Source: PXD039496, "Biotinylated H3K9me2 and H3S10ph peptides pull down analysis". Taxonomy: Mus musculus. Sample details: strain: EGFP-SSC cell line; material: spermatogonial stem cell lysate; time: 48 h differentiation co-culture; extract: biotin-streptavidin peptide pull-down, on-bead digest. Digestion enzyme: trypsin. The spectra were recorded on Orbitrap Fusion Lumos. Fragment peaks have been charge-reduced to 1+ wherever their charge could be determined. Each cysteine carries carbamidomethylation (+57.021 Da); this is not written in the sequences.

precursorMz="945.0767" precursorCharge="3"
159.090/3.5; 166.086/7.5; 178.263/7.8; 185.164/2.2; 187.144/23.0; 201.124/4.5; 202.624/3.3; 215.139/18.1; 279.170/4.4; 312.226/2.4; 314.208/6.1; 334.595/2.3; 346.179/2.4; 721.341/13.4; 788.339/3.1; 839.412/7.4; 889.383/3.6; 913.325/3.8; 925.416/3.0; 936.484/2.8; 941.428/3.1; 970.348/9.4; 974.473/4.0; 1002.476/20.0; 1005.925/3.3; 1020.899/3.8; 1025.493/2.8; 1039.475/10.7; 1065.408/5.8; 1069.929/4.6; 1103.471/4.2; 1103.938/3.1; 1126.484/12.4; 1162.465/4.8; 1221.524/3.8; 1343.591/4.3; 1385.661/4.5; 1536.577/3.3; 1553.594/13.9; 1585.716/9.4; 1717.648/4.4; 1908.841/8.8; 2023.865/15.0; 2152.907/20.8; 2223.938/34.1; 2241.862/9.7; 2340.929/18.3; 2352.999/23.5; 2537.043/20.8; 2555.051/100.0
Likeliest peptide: TLVLDCHYPEDEIGHEDEAESDIF (firm, 99%)
PTMs: only the fixed ones
Precursor error: +0.4 ppm
Bonds covered: 13 of 23
Protein: Complement component 1 Q subcomponent-binding protein, mitochondrial (C1qbp, O35658)
Residues: 177-200
Protein's organism: Mus musculus
Measured neutral mass: 2832.208 Da
Termini: one end was not made by the enzyme
Annotation:
y1 +F 166.086
y2 +I 279.170
b2 +TL 215.139
b3 +V 314.208
b7 839.412
b8 +Y 1002.476
b11 +PED 1343.591
b13 +EI 1585.716
b16 +GHE 1908.841
b17 +D 2023.865
b18 +E 2152.907
b19 +A 2223.938
b20 +E 2352.999
b22 +SD 2555.051
b19-H2O^2+ 1103.471
b22-H2O 2537.043
a2 187.144
a8 974.473